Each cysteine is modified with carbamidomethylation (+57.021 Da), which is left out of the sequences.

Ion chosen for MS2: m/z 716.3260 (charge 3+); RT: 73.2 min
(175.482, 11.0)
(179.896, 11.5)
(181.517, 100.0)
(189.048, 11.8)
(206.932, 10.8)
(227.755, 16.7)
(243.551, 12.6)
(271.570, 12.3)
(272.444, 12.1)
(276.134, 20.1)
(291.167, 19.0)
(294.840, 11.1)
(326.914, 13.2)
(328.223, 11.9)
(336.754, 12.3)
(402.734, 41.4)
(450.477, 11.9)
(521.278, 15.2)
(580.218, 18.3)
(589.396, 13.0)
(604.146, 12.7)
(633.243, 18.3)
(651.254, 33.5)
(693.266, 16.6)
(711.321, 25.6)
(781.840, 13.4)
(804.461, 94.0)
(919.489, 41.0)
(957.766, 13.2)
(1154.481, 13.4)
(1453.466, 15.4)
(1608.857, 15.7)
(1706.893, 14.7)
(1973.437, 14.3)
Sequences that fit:
1) CGTNFAFQGNMDPGVLFGSK (prob. 0.90)
Molecular formula: C94H139N25O29S2
Precursor mass error: -2.3 ppm
Intensity explained: 36%
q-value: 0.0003
Labelled peaks:
291.167,y3
804.461,y8
402.734,y8^2
919.489,y9
580.218,b5
651.254,b6
633.243,b6-18

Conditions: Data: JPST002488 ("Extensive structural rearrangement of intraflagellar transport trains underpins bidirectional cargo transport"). The material is from Chlamydomonas reinhardtii. Sample conditions: strain: CC-4422 (dhc1b-3, mt+); genotype: dhc1b-3 temperature-sensitive dynein-2 heavy chain mutant; material: cilia; treatment: 34 °C for 10 hours, in situ DSSO cross-linking; medium: Tris-acetate-phosphate (TAP); extract: DSSO cross-linked peptides, size exclusion chromatography fraction; fraction: SEC C4. Protease used: trypsin. Instrument: Orbitrap Eclipse.